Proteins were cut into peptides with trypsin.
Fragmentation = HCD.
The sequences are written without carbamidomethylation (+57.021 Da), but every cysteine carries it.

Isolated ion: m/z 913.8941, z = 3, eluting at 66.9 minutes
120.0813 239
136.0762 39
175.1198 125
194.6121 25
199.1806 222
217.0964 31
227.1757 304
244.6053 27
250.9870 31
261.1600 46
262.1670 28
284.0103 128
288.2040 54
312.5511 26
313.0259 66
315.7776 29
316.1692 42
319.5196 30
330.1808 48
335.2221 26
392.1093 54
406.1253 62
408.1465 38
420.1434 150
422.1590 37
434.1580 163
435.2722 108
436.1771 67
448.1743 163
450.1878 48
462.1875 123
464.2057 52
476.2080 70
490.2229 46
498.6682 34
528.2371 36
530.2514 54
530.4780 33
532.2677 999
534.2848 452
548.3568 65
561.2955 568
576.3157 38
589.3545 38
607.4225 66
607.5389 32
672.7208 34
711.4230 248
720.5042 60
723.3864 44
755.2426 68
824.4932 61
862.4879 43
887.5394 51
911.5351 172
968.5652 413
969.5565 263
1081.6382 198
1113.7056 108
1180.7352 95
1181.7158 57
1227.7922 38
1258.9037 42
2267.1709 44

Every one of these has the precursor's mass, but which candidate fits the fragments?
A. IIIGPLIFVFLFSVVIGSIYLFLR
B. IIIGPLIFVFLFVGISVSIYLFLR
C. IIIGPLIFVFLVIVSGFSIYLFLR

Which one? A, IIIGPLIFVFLFSVVIGSIYLFLR. The matched b and y ions number 13 for A, 11 for B and 11 for C.

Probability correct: 0.99
Annotated peaks: 175.1198 is y1 +R | 288.2040 is y2 +L | 435.2722 is y3 +F | 548.3568 is y4 +L | 711.4230 is y5 +Y | 824.4932 is y6 +I | 911.5351 is y7 +S | 968.5652 is y8 +G | 1081.6382 is y9 +I | 227.1757 is b2 +II | 607.4225 is b6 | 720.5042 is b7 +I | 1113.7056 is b10 +FVF | 199.1806 is a2 | 120.0813 is immonium F | 136.0762 is immonium Y